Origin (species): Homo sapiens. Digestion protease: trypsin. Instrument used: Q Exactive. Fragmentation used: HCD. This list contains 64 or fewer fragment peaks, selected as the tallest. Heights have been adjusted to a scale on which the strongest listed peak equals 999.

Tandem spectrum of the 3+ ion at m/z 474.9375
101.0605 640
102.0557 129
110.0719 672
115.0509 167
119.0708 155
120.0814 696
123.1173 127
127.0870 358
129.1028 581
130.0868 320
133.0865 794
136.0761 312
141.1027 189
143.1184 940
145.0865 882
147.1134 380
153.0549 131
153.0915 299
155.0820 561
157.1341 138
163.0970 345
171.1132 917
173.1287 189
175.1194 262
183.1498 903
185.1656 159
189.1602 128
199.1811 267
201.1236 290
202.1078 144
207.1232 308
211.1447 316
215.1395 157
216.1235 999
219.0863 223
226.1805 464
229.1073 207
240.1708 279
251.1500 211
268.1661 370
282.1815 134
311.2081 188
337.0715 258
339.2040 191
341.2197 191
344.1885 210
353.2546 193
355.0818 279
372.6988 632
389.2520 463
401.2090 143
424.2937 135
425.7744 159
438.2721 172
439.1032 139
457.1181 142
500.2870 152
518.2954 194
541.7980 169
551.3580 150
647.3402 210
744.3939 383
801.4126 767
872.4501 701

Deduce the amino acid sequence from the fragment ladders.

The precursor ion (m/z 474.9375, charge 3+) has a neutral mass of 1421.791 Da.

The y-ion series, read from the C-terminus, with a start of 19.018 (water plus a proton):
y1 147.1134: +128.0956 = K
y? 389.2520: +242.1386 = a gap that fits E + L/I, or K + N (order open)
y? 518.2954: +129.0434 = E
y? 647.3402: +129.0448 = E
y? 744.3939: +97.0537 = P
y? 801.4126: +57.0187 = G
y? 872.4501: +71.0375 = A
From the final y ion to the whole peptide (MH+): 550.35 = an open gap

b ladder (N-terminus first), start = proton (1.007):
b2 171.1132: +170.1059 = a gap that fits A + V, or G + L/I (order open)
b4 341.2197: +170.1065 = a gap that fits A + V, or G + L/I (order open)
b5 438.2721: +97.0524 = P
b6 551.3580: +113.0859 = L/I

These singly charged ions give only part of the sequence: <170.1059><170.1065>PLAGPEE<242.1386>K. L = Leu or Ile.

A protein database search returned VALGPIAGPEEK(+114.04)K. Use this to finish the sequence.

VA accounts for the 170.1059 gap (calc. 170.106).
LG accounts for the 170.1065 gap (calc. 170.106).
K(+114.04) accounts for the 242.1386 gap (calc. 242.138).
Peptide mass: 1421.788 Da (calculated).

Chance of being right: 0.99
Peak identities:
102.0557,Imm-E
129.1028,y1-18
130.0868,y1-17
143.1184,a2
147.1134,y1
171.1132,b2
268.1661,internal-LGP
282.1815,internal-PIA
339.2040,internal-ALGP
341.2197,b4
372.6988,y5^2
389.2520,y2
401.2090,y6^2
438.2721,b5
500.2870,y3-18
518.2954,y3
541.7980,y9^2
551.3580,b6
647.3402,y4
744.3939,y5
801.4126,y6
872.4501,y7